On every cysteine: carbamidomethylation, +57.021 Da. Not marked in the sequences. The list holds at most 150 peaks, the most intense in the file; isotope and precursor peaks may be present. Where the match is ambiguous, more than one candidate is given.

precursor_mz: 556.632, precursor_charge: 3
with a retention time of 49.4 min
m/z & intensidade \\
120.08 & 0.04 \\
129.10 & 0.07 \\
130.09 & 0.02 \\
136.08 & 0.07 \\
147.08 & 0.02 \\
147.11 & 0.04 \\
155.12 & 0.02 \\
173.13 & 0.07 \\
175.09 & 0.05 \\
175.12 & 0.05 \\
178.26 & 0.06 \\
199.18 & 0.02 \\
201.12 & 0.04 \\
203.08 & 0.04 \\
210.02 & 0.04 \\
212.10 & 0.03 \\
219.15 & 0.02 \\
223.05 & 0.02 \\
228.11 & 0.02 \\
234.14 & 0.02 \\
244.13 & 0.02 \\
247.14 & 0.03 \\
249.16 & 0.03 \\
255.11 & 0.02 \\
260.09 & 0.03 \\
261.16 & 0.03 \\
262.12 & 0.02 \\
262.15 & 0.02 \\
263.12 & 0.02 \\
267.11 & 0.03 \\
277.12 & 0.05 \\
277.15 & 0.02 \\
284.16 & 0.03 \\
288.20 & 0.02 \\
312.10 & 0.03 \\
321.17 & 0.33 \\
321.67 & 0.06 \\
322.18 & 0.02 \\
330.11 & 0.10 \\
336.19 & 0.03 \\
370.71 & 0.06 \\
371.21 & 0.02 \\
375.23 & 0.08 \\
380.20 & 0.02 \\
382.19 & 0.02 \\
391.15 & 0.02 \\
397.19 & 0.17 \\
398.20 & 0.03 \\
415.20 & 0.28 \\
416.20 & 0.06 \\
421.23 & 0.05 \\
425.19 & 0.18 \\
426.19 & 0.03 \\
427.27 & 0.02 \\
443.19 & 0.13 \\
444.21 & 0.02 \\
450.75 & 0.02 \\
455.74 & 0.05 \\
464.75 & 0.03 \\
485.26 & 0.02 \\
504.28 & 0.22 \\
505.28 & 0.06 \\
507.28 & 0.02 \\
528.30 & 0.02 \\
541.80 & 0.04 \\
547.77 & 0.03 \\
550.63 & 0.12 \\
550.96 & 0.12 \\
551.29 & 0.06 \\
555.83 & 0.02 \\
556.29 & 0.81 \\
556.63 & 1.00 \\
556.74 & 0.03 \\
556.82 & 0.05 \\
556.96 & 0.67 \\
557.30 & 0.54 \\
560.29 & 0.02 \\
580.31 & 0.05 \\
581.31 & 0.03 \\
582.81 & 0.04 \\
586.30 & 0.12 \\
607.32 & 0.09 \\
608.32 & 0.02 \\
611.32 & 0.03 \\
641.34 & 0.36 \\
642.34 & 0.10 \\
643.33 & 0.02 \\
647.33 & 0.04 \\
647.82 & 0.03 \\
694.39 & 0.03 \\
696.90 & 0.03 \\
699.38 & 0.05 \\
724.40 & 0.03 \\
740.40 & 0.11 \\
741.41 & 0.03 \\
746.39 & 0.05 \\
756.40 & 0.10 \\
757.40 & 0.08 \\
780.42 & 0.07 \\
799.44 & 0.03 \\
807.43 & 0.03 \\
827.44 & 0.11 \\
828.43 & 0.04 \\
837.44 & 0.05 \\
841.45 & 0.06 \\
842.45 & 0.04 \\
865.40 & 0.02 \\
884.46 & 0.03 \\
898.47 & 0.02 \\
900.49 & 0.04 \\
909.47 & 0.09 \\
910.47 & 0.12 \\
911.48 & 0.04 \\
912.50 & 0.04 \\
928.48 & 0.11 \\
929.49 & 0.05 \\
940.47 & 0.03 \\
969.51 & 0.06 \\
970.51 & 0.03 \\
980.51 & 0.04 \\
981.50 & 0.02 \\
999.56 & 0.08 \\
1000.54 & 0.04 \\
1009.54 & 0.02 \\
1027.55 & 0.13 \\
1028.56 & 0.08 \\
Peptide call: SLRNDIGATVHELSR
How sure: 0.99
Intensity explained: 60%
Backbone bonds with an ion: 11 of 14
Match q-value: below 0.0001
From protein: Phenylalanine-4-hydroxylase (Pah, P16331)
Protein positions: 97-111
Organism: Mus musculus
Precursor neutral mass: 1666.874 Da
Peak labels: [(556.63, "parent+++"), (556.96, "parent+++ isotope"), (557.30, "parent+++ 2nd isotope"), (641.34, "y5+"), (321.17, "y5++"), (504.28, "y4+"), (1027.55, "b10+"), (910.47, "b9-H2O+"), (550.63, "parent-H2O+++"), (586.30, "b5+"), (550.96, "parent-H2O+++ isotope"), (928.48, "b9+"), (740.40, "y6+"), (827.44, "b8+"), (756.40, "b7+"), (642.34, "y5+ isotope"), (757.40, "b7+ isotope"), (375.23, "y3+"), (1028.56, "b10+ isotope"), (999.56, "a10+"), (173.13, "a2+"), (551.29, "parent-H2O+++ 2nd isotope"), (505.28, "y4+ isotope"), (841.45, "y7+"), (321.67, "y5++ isotope"), (969.51, "y9+"), (370.71, "y6++"), (175.12, "y1+"), (699.38, "b6+"), (455.74, "b9-H2O++"), (929.49, "b9+ isotope"), (421.23, "y7++"), (911.48, "b9-H2O+ isotope"), (828.43, "b8+ isotope"), (647.33, "b12++"), (541.80, "y10++"), (912.50, "y8+"), (201.12, "b2+"), (900.49, "a9+"), (582.81, "b11++"), (842.45, "y7+ isotope"), (970.51, "y9+ isotope"), (799.44, "a8+"), (464.75, "b9++"), (267.11, "int HE"), (741.41, "y6+ isotope"), (647.82, "y12-NH3++"), (262.15, "y2+"), (485.26, "y9++"), (322.18, "y5++ 2nd isotope"), (1009.54, "b10-H2O+"), (371.21, "y6++ isotope"), (244.13, "y4-NH3++")]

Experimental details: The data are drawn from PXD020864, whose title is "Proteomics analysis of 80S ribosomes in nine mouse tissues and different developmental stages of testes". The sample was prepared from Mus musculus. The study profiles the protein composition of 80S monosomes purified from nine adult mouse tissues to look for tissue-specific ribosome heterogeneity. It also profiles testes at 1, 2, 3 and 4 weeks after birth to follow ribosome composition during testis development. Proteolysis: trypsin. The mass spectrometer used was Orbitrap Fusion Lumos, with HCD as the fragmentation method.